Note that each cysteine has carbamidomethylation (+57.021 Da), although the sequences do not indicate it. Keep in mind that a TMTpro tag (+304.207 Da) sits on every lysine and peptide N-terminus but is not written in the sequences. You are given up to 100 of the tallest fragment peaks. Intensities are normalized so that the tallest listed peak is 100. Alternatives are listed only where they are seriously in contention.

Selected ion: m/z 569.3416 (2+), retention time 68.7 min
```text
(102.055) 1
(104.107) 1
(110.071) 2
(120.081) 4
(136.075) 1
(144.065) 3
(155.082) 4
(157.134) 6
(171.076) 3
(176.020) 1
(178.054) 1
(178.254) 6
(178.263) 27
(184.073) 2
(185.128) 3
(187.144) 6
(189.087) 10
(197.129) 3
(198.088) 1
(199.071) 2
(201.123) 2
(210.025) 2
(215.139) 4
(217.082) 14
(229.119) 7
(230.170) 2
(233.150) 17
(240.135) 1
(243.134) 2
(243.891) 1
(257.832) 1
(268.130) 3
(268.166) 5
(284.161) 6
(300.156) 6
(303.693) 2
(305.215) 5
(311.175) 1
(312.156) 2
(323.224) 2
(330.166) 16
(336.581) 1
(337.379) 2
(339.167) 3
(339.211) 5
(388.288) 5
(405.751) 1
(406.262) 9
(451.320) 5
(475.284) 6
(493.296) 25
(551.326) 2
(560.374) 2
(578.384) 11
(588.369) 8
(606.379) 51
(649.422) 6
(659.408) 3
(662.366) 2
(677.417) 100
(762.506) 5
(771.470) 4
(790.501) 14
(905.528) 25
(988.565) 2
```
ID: TSIAIDTI
P(correct): 0.99
Modified residues: only the fixed ones
Cleavages seen: 6 of 7
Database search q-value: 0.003
Source protein: ATP synthase F(1) complex subunit alpha, mitochondrial (Atp5f1a, Q03265)
Location: 219-226
Taxon: Mus musculus
Precursor neutral mass: 1136.669 Da
Specificity: one end was not made by the enzyme
Annotation: internal-IA-CO at 157.134, internal-IA at 185.128, internal-DT-CO at 189.087, internal-DT-H2O at 199.071, internal-SI at 201.123, y2-H2O at 215.139, internal-DT at 217.082, internal-ID at 229.119, y2 at 233.150, internal-AID at 300.156, tag ion at 305.215, y3-H2O at 330.166, b1 at 406.262, b2-H2O at 475.284, b2 at 493.296, a3 at 578.384, b3-H2O at 588.369, b3 at 606.379, a4 at 649.422, b4-H2O at 659.408, b4 at 677.417, a5 at 762.506, b5 at 790.501, b6 at 905.528, b7-H2O at 988.565

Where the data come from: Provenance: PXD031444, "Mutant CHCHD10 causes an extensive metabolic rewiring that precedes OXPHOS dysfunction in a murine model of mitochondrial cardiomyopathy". The material is from Mus musculus. Recorded for this sample: material: heart. The proteins were cleaved with trypsin. Data were collected with HCD fragmentation on Orbitrap Fusion Lumos.